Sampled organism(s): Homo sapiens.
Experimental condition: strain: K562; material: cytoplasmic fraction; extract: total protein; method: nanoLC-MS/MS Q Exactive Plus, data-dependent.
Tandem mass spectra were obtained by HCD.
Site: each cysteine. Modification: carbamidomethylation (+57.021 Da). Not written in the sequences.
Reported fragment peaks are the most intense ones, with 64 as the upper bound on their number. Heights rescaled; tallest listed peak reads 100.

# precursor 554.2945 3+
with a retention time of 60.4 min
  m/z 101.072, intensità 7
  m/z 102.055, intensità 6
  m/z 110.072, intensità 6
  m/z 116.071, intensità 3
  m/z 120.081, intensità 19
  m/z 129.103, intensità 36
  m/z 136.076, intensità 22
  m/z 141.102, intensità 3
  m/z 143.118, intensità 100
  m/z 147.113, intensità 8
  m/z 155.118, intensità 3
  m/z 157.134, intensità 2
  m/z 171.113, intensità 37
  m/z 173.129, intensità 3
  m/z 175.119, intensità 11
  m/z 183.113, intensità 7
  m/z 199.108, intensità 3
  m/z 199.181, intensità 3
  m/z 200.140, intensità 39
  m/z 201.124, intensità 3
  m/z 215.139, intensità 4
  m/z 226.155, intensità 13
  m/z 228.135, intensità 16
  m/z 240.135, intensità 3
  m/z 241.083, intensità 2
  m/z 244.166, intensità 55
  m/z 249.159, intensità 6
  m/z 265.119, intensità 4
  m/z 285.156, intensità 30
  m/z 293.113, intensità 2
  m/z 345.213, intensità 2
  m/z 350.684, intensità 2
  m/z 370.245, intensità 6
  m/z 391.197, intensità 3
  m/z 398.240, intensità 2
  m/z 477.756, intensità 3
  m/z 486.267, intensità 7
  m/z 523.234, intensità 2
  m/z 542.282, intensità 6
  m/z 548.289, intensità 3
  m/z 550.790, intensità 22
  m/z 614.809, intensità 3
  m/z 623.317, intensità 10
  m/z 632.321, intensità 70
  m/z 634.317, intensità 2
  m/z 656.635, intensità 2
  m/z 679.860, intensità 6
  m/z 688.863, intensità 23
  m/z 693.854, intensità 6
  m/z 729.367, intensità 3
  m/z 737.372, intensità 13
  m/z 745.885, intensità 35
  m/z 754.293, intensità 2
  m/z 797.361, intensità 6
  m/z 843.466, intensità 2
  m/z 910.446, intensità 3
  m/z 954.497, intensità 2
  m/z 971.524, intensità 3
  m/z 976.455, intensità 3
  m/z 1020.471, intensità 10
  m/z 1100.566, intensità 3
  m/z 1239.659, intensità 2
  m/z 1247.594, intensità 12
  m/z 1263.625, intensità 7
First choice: GLNIYEQNDRLTPK, 0.99
Chemical formula: C72H117N21O24 | Matched intensity: 81% | Cleavages seen: 9 of 13 | Measured neutral mass: 1659.862 Da | Order not shown by the fragments: G1-L2, N8-L11
Peak assignments:
  147.113 y1
  244.166 y2
  345.213 y3
  843.466 y7
  971.524 y8
  486.267 y8^2
  1100.566 y9
  550.790 y9^2
  1263.625 y10
  632.321 y10^2
  688.863 y11^2
  745.885 y12^2
  171.113 b2
  285.156 b3
  398.240 b4
  129.103 y1-H2O
  226.155 y2-H2O
  954.497 y8-NH3
  477.756 y8-NH3^2
  623.317 y10-H2O^2
  679.860 y11-H2O^2
  737.372 y12-NH3^2
  143.118 a2
  370.245 a4
  548.289 precursor-H2O^3
  199.108 int TP
  200.140 int LN-CO
  215.139 int LT
  228.135 int LN
  265.119 int YE-CO
  293.113 int YE
  391.197 int NIY
  101.072 immonium Q
  102.055 immonium E
  136.076 immonium Y